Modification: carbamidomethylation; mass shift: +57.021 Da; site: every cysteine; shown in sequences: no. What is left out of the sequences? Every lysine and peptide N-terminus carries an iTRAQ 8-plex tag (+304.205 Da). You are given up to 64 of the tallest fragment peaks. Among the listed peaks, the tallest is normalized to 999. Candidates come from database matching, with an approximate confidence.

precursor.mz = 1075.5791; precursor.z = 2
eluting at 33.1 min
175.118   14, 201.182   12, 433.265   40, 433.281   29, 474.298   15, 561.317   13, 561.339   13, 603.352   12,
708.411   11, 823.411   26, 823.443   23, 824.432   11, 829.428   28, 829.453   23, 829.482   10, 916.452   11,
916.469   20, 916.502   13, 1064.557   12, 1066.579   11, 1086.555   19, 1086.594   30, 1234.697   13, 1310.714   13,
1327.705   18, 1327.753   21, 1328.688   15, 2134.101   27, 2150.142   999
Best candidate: QQFDQIGLSPEEVISR
Confidence in the match: very likely, 85%
Mods: only the fixed ones
Elemental formula: C87[13C]7H152N25[15N]O31
Calculated monoisotopic mass: 2149.1322 Da
Matched intensity: 84%
Stretches of unproven order: Q5-I6, G7-L8, P10-E11, V13-S15
Peak identities: {"y1": 175.118, "y4": 474.298, "y5": 603.352, "y7": 829.453, "y8": 916.469, "y10": 1086.594, "y12": 1327.705, "b1": 433.265, "b2": 561.339, "b3": 708.411, "b4": 823.411, "b6": 1064.557, "b8": 1234.697, "y12-NH3": 1310.714, "precursor-H2O++": 1066.579, "precursor": 2150.142}

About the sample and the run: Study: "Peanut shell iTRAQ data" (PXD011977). The origin of the sample is Arachis hypogaea. Sample details: run type: fraction series; material: shell; extract: high-pH reversed-phase peptide fraction; itraq channels: mixed treatment conditions. The peptides result from digestion with trypsin. Spectrometer: TripleTOF 5600.